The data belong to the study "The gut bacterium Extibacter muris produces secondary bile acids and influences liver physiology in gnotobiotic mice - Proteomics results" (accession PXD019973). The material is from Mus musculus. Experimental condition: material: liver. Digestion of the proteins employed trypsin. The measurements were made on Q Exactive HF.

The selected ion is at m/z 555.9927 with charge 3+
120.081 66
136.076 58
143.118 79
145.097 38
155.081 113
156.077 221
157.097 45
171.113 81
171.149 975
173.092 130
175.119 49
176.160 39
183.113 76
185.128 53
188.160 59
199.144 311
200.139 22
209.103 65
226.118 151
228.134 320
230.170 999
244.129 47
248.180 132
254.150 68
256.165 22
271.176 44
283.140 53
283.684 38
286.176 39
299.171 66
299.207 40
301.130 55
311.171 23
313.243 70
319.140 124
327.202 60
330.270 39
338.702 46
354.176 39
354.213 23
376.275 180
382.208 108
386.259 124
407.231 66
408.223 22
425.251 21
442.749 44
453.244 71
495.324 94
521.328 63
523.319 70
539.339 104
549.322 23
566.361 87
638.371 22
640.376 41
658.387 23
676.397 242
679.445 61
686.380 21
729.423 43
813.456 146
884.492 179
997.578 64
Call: VVAGVATALAHK(+229.16)YH
Reliability: near certain
Modifications: a TMT 6/10/11-plex tag on K12
Molecular formula: C74[13C]4H125N20[15N]O19
Calculated monoisotopic mass: 1664.9565 Da
Precursor error: -0.1 ppm
Share of listed intensity explained: 65%
Cleavages seen: 8 of 13
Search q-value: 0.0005
Measured neutral mass: 1664.956 Da
Fragment matches: Imm-Y (136.076), y1 (156.077), a2 (171.149), b2 (199.144), ATA-H2O internal (226.118), VAG internal (228.134), cleaved tag (230.170), ATA internal (244.129), ALA internal (256.165), TAL internal (286.176), AGVA internal (299.171), a4 (299.207), y2-H2O (301.130), y2 (319.140), b4 (327.202), y3^2+ (338.702), y4^2+ (407.231), y5^2+ (442.749), AHK(+229.16) internal (566.361), y3-H2O (658.387), y3 (676.397), LAHK(+229.16) internal (679.445), AHK(+229.16)Y internal (729.423), y4 (813.456), y5 (884.492), y6 (997.578)